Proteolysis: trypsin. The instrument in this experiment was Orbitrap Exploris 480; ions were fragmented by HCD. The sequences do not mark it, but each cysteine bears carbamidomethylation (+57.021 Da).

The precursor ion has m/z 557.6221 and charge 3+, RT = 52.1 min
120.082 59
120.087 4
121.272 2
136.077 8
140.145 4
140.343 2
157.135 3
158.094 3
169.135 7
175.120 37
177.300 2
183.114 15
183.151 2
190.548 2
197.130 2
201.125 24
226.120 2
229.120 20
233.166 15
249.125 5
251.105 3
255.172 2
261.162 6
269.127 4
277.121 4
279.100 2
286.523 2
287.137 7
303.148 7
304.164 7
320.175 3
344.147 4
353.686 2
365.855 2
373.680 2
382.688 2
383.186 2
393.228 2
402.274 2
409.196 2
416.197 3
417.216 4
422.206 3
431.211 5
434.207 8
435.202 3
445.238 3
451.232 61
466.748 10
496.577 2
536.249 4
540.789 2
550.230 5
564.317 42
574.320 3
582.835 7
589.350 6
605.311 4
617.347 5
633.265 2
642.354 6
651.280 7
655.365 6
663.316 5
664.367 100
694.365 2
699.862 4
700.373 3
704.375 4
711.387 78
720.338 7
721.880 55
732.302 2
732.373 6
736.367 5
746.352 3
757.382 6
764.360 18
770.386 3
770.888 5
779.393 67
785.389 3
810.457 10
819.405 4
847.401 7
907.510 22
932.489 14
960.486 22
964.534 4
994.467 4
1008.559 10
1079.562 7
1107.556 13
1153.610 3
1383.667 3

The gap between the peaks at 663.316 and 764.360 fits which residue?
The gap comes to 101.044. The residue that fits is threonine (T), residue mass 101.048.

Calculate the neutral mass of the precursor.
1669.844 Da = 3 × (m/z − 1.00728).

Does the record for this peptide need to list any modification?
No.

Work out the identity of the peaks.
120.082 (imm. F) | 136.077 (imm. Y) | 158.094 (y1-NH3) | 169.135 (PV-CO internal) | 175.120 (y1) | 197.130 (PV internal) | 201.125 (a2) | 226.120 (y3(2+)) | 229.120 (b2) | 233.166 (FI-CO internal) | 249.125 (FE-CO internal) | 251.105 (DY-CO internal) | 261.162 (FI internal) | 277.121 (FE internal) | 279.100 (DY internal) | 287.137 (y2-NH3) | 304.164 (y2) | 320.175 (YR internal) | 344.147 (b3) | 373.680 (b6-H2O(2+)) | 382.688 (b6(2+)) | 422.206 (b7-H2O(2+)) | 431.211 (b7(2+)) | 434.207 (y3-NH3) | 435.202 (DYR internal) | 451.232 (y3) | 536.249 (DYRT internal) | 550.230 (DDYR internal) | 564.317 (y4) | 574.320 (y9-NH3(2+)) | 582.835 (y9(2+)) | 655.365 (y10-H2O(2+)) | 663.316 (b5) | 664.367 (y10(2+)) | 694.365 (y5-NH3) | 711.387 (y5) | 721.880 (y11(2+)) | 736.367 (a6) | 746.352 (b6-H2O) | 764.360 (b6) | 770.386 (y12-H2O(2+)) | 770.888 (y12-NH3(2+)) | 779.393 (y12(2+)) | 810.457 (y6) | 907.510 (y7) | 932.489 (a8) | 960.486 (b8) | 1008.559 (y8) | 1079.562 (a9) | 1107.556 (b9)

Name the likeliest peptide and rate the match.
LDDYRTPVFIFER, 0.99

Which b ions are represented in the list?
b2, b3, b5, b6, b7, b8 and b9.

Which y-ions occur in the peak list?
y1, y2, y3, y4, y5, y6, y7, y8, y9, y10, y11 and y12.

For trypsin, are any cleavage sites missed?
Yes; the enzyme missed 1, after R5.

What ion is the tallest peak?
mz=664.367; ion=y10(2+); description=the last 10 residues (YRTPVFIFER), charge 2+